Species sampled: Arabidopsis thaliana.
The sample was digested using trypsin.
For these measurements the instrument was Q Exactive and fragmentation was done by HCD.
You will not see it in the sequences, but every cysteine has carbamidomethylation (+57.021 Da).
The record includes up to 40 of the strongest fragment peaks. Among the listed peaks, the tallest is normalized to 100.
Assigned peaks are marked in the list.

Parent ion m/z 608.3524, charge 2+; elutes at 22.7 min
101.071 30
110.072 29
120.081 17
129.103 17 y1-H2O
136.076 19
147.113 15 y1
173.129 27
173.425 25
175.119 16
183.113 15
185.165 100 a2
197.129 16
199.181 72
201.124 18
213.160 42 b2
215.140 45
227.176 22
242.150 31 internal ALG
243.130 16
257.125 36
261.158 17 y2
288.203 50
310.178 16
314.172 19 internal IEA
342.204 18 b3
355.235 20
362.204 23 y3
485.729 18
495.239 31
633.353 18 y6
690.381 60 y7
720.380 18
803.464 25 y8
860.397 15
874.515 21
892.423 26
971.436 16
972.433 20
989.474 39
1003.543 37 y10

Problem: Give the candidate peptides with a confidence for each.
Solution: VIEALGSALTNK - very strong

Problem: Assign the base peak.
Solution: mz=185.165; ion=a2; description=the first 2 residues (VI), charge 1+, minus CO

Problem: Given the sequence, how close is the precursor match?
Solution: The calculated m/z comes out at 608.3508, for an error of +2.6 ppm.

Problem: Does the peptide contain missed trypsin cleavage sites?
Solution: Count: 0.

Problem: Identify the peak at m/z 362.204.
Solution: m/z 362.204 is y3: the last 3 residues (TNK), charge 1+.